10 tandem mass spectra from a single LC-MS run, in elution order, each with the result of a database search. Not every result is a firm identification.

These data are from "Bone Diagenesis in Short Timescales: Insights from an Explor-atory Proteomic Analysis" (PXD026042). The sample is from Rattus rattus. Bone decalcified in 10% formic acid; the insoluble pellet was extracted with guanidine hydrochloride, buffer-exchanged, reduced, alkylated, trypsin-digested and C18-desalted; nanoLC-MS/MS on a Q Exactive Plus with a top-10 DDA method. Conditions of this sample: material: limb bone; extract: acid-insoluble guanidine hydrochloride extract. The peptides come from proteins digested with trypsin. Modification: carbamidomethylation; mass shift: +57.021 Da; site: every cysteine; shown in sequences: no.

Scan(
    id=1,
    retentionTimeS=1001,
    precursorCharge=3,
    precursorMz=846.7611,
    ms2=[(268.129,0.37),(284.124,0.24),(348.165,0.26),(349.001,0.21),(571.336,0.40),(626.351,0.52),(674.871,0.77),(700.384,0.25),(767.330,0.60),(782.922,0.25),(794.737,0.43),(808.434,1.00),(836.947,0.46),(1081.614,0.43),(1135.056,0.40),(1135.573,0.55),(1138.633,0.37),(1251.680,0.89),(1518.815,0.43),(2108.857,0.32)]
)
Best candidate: VGP(ox)P(ox)GPSGNAGPP(ox)GPP(ox)GPVGKEGGKGPR, 20%; alternatively VGPP(ox)GP(ox)SGNAGPP(ox)GPP(ox)GPVGKEGGKGPR, 15%
Same sequence; the site is what is uncertain.
What each peak is (first sequence): int. P(ox)GP = 268.129, int. GP(ox)P(ox) = 284.124, y6 = 571.336, y13^2 = 626.351, y14^2 = 674.871, y7 = 700.384, y26^3 = 794.737, y17^2 = 808.434, y18^2 = 836.947, y11 = 1081.614, y25^2 = 1135.056, y12 = 1138.633, y13 = 1251.680, y16 = 1518.815

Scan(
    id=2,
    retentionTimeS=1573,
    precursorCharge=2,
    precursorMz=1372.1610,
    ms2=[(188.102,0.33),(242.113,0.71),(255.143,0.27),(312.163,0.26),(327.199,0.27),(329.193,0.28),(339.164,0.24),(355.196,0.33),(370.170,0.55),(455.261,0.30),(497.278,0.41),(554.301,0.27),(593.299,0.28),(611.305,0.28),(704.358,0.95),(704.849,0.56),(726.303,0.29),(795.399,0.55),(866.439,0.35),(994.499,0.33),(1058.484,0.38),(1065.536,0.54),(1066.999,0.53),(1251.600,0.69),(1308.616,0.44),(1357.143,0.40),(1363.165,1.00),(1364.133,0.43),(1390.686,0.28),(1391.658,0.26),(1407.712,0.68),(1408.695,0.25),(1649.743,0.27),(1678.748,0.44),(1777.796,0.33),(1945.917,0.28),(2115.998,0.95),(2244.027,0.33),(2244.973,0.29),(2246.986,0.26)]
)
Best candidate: GAP(ox)GAIGAP(ox)GPAGASGDRGEAGAAGPSGPAGPR, 35%
What each peak is: b3 = 242.113, y2-NH3 = 255.143, y3-NH3 = 312.163, y3 = 329.193, int. AP(ox)GP = 339.164, int. P(ox)GAI = 355.196, b5 = 370.170, y5 = 497.278, y6 = 554.301, b8-H2O = 593.299, b8 = 611.305, y16^2 = 704.358, y9 = 795.399, y10 = 866.439, y12 = 994.499, y25-NH3^2 = 1058.484, y13 = 1065.536, y25^2 = 1066.999, y15 = 1251.600, parent-H2O^2 = 1363.165, y16-NH3 = 1390.686, y16 = 1407.712, y19-NH3 = 1649.743, b20 = 1678.748, y21-NH3 = 1777.796, y23-NH3 = 1945.917, y25-NH3 = 2115.998, y27-NH3 = 2244.027, b28 = 2246.986

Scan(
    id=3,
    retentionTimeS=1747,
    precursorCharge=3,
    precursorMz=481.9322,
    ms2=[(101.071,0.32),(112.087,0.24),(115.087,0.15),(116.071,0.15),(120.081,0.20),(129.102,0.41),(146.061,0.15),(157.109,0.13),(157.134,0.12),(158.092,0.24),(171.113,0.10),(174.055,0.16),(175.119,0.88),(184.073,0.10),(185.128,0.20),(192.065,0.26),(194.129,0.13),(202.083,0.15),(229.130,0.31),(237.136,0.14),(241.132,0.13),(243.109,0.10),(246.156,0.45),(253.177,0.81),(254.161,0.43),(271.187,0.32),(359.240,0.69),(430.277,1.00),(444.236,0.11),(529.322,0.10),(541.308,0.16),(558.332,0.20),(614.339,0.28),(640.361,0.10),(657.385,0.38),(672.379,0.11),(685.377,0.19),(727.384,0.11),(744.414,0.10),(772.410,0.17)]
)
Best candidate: RPW(kyn)LGASNQALAR, 90%
What each peak is: imm. Q = 101.071, imm. R-NH3 = 112.087, y1-H2O = 157.109, int. AL-CO = 157.134, y1-NH3 = 158.092, int. LG = 171.113, y1 = 175.119, int. SN-H2O = 184.073, int. AL = 185.128, int. SN = 202.083, y2-NH3 = 229.130, b2-NH3 = 237.136, int. NQ = 243.109, y2 = 246.156, b2 = 254.161, y3 = 359.240, y4 = 430.277, b3 = 444.236, y5-NH3 = 541.308, y5 = 558.332, b5 = 614.339, a6 = 657.385, y6 = 672.379, b6 = 685.377, a7 = 744.414, b7 = 772.410

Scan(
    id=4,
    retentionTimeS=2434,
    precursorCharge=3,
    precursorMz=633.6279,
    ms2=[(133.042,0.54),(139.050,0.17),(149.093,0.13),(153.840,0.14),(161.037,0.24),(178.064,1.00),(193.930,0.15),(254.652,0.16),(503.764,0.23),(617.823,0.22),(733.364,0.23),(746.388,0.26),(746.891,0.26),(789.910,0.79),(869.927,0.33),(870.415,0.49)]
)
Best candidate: CCSGSLVERRPCFSAL, 90%
What each peak is: a1 = 133.042, y8^2 = 503.764, y10^2 = 617.823, y13^2 = 746.388, y13^2+i = 746.891, y14^2 = 789.910, y15^2 = 869.927

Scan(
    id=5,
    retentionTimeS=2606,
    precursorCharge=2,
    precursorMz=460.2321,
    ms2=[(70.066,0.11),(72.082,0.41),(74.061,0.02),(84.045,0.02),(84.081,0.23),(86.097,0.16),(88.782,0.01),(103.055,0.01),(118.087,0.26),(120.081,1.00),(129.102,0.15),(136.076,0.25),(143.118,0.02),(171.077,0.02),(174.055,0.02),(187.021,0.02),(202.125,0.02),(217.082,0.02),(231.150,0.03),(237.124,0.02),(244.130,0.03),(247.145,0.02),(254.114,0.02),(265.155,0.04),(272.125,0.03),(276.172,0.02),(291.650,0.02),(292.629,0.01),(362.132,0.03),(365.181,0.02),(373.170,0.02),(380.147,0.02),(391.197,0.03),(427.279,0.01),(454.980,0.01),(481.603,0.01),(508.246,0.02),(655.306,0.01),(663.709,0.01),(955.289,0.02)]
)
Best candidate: no confident match

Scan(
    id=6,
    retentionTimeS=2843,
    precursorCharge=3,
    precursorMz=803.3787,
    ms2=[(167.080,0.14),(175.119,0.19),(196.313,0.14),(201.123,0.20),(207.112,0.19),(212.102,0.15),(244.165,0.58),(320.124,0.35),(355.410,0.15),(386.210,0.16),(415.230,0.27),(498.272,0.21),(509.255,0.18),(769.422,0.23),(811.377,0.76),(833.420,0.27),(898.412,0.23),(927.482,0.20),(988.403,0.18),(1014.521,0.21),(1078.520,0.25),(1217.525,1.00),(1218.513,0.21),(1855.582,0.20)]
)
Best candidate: TQRYFDSFGDLSSASAIM(ox)GNPK, 90%
What each peak is: int. LS = 201.123, b2-H2O = 212.102, y2 = 244.165, int. FGD = 320.124, b3 = 386.210, y4 = 415.230, y8-CH4SO = 769.422, b6 = 811.377, y8 = 833.420, b7 = 898.412, y11-CH4SO = 1014.521, y11 = 1078.520, b10 = 1217.525

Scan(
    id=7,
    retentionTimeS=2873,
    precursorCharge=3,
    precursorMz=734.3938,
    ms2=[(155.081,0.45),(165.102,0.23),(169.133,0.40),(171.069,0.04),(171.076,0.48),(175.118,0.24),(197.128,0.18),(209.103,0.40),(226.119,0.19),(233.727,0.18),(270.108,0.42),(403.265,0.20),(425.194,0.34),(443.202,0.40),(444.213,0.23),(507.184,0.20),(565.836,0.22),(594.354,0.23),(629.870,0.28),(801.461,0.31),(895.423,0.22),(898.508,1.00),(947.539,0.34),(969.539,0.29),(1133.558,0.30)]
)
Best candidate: FCGTFRPAPVVAPGNQVTLR(me), 30%
What each peak is: int. APG = 226.119, y3 = 403.265, b7-NH3^2 = 425.194, y7 = 801.461, y8 = 898.508, y18^2 = 947.539, y9 = 969.539, b10 = 1133.558

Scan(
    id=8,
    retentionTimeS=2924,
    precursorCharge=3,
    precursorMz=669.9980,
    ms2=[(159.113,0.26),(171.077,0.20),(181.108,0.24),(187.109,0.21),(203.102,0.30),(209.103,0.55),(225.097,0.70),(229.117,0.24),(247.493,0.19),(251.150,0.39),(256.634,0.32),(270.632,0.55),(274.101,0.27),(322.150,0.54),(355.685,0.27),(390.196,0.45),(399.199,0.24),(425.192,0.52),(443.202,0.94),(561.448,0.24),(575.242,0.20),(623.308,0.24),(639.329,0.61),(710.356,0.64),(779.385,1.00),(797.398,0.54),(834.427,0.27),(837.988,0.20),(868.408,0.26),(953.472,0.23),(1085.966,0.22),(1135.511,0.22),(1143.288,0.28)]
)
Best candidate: HAFSPVASVESASGEVLHSP, 90%
What each peak is: int. SV-CO = 159.113, a2 = 181.108, int. SV = 187.109, y2 = 203.102, b2 = 209.103, int. HS = 225.097, int. VE = 229.117, int. LH = 251.150, b5^2 = 270.632, int. SGE = 274.101, y3-H2O = 322.150, b7^2 = 355.685, b8-H2O^2 = 390.196, b8^2 = 399.199, b4-H2O = 425.192, b4 = 443.202, b6 = 639.329, b7 = 710.356, b8-H2O = 779.385, b8 = 797.398

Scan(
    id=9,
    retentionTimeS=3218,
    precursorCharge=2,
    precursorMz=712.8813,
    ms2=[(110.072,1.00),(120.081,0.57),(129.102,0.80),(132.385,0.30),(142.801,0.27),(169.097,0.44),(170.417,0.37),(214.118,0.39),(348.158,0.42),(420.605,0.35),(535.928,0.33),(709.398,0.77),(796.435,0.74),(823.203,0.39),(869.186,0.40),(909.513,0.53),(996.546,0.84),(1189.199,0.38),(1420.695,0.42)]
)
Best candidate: VNSQSLSPYLFR(me), 35%
What each peak is: imm. F = 120.081, b2 = 214.118, y5 = 709.398, y6 = 796.435, y7 = 909.513, y8 = 996.546

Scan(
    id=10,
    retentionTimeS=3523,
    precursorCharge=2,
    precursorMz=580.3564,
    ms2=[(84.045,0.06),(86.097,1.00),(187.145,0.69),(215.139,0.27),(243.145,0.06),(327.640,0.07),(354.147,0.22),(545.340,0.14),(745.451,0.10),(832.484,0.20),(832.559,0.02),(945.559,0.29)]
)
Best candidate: TLLSSLGITRV, 90%
What each peak is: imm. L/I = 86.097, a2 = 187.145, b2 = 215.139, y5 = 545.340, y7 = 745.451, y8 = 832.484, y9 = 945.559